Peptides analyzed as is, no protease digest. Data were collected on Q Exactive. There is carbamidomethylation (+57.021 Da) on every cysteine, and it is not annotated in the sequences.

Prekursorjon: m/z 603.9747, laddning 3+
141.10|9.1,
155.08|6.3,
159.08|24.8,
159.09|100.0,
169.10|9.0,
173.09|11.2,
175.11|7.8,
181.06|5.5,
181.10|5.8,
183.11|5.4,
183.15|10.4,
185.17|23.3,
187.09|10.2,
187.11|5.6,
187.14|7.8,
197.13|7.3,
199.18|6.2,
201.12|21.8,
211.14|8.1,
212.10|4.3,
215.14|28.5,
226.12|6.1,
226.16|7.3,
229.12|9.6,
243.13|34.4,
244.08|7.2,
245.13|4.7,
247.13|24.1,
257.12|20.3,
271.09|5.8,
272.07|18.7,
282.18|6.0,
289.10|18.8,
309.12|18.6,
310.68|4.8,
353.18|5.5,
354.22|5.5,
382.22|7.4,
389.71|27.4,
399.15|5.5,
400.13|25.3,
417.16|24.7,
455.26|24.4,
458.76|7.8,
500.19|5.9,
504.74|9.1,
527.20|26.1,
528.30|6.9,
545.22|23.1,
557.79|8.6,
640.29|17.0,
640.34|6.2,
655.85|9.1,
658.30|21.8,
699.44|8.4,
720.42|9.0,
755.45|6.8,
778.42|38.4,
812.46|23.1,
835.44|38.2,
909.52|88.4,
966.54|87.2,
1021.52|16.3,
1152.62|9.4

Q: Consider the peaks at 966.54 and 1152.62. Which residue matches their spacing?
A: Observed difference: 186.08. Matching residue: tryptophan (W). Residue mass: 186.08.

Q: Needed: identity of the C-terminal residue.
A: L/I = leucine or isoleucine.

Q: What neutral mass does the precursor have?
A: Applying (m/z − 1.00728) × 3 yields 1808.902 Da.

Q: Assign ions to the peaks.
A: 141.10: internal-PA-28 | 155.08: internal-GP | 159.09: W immonium | 169.10: internal-PA | 212.10: internal-GPG | 226.12: internal-PGA | 229.12: y2-18 | 247.13: y2 | 257.12: internal-QQ | 271.09: b2-18 | 272.07: b2-17 | 282.18: internal-PAL | 289.10: b2 | 382.22: internal-PGAR | 399.15: b3-18 | 400.13: b3-17 | 417.16: b3 | 455.26: y9(2+) | 527.20: b4-18 | 528.30: y5 | 545.22: b4 | 640.29: b5-18 | 658.30: b5 | 755.45: y7 | 812.46: y8 | 909.52: y9 | 966.54: y10 | 1152.62: y11

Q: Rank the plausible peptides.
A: QCQQLWGPGARPALDL
ID confidence: secure
Other possibilities: none in contention